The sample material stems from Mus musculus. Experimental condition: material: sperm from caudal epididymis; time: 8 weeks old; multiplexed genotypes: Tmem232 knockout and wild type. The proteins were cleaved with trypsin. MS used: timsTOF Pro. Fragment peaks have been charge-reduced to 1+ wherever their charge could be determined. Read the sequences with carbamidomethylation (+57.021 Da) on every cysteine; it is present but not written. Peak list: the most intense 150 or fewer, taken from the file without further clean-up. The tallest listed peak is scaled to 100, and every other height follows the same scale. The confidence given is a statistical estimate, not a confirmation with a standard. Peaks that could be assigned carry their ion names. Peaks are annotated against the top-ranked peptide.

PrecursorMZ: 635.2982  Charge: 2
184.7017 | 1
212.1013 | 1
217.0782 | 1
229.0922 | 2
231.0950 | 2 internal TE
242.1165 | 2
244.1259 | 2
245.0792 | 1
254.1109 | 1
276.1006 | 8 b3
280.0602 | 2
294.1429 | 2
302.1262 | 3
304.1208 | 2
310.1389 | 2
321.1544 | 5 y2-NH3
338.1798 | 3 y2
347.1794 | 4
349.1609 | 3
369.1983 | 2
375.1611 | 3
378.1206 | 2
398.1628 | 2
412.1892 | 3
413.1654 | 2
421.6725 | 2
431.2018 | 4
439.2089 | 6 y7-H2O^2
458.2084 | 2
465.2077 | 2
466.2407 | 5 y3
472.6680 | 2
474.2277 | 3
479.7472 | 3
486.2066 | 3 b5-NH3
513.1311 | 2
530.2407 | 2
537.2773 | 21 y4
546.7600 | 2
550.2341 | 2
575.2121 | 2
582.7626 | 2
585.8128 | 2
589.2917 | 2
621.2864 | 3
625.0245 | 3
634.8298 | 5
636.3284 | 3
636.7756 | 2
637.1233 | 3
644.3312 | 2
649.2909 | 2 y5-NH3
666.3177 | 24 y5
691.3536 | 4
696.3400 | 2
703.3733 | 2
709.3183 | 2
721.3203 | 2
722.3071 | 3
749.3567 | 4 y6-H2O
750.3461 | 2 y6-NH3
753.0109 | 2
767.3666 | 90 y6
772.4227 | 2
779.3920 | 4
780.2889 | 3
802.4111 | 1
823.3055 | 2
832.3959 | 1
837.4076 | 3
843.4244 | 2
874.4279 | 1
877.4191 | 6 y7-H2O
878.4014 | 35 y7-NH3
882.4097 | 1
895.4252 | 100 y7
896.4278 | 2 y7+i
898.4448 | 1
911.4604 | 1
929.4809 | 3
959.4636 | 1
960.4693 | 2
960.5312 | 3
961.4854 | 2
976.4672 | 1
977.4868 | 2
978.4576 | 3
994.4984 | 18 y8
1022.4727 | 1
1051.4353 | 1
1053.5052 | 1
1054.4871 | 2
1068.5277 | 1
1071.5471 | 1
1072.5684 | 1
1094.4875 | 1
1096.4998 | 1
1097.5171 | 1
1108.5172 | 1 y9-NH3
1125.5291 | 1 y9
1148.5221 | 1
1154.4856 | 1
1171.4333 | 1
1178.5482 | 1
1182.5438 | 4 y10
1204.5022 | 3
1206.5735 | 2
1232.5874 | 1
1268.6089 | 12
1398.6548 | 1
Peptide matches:
- SGMVQTEAQYR - 99%
Modifications: none | Elemental formula: C52H84N16O19S | Calculated mass: 1268.5819 Da | Precursor mass error: -0.1 ppm | Protein: Tyrosine-protein phosphatase non-receptor type 11 (Ptpn11, P35235) | Position in protein: 502-512 | Organism: Mus musculus | Neutral mass: 1268.582 Da